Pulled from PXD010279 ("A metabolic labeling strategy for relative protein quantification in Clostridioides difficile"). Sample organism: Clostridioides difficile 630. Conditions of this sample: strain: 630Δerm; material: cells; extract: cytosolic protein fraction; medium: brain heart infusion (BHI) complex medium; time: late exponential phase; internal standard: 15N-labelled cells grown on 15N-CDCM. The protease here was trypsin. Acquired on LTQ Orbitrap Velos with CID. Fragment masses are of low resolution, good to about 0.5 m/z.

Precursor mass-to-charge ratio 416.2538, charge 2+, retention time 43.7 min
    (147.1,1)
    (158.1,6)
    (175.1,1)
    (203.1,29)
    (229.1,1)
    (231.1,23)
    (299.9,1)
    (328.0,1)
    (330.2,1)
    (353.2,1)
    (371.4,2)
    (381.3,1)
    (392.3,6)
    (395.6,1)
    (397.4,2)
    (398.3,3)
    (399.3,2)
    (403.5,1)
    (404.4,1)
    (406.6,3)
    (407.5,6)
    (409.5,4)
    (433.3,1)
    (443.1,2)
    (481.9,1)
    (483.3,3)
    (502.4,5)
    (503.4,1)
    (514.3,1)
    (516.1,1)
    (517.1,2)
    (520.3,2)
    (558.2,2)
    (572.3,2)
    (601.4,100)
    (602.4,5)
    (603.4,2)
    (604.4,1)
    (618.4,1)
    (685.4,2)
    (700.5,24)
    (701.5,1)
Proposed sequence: MVVEIIK, near certain, 99%
Precursor error: -0.6 ppm
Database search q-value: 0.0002
From protein: Peptidase T, M20B family (CD630_35210, Q181C0)
Protein's organism: Clostridioides difficile
Neutral mass: 830.493 Da
Identified fragments: 203.1 is a2 | 231.1 is b2 | 502.4 is y4 | 503.4 is y4 M+1 | 601.4 is y5 | 602.4 is y5 M+1 | 685.4 is b6 | 700.5 is y6 | 701.5 is y6 M+1